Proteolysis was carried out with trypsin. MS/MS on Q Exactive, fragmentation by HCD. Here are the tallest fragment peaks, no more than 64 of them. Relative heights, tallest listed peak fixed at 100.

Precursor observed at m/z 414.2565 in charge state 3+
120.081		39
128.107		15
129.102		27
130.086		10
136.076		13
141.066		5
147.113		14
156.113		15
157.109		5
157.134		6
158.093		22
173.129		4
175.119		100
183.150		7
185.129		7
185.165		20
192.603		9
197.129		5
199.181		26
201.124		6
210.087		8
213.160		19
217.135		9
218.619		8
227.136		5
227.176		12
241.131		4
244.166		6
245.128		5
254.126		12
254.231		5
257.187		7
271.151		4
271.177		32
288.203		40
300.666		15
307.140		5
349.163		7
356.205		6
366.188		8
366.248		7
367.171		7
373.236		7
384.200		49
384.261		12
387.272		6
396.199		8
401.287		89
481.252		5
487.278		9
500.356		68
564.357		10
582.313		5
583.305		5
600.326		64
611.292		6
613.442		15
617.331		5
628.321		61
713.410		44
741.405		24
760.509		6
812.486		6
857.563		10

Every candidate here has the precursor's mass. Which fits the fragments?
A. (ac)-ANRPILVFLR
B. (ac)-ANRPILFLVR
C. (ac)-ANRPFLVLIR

(ac)-ANRPFLVLIR, labeled C. Matched ions (b and y): 9 for A, 9 for B and 14 for C.

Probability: 90%
Annotated peaks:
- F immonium, 120.081
- y1-H2O, 157.109
- y1-NH3, 158.093
- y1, 175.119
- LV-CO internal, 185.165
- b3^2+, 192.603
- LI-CO internal, 199.181
- b2-H2O, 210.087
- LV internal, 213.160
- PF-CO internal, 217.135
- LI internal, 227.176
- b4^2+, 241.131
- PF internal, 245.128
- NR internal, 271.151
- y2-NH3, 271.177
- y2, 288.203
- a3, 356.205
- b3-H2O, 366.188
- b3-NH3, 367.171
- b3, 384.200
- y3-NH3, 384.261
- y3, 401.287
- b4, 481.252
- y4, 500.356
- y9^2+, 564.357
- a5, 600.326
- b5-NH3, 611.292
- y5, 613.442
- b5, 628.321
- a6, 713.410
- b6, 741.405
- y6, 760.509
- y7, 857.563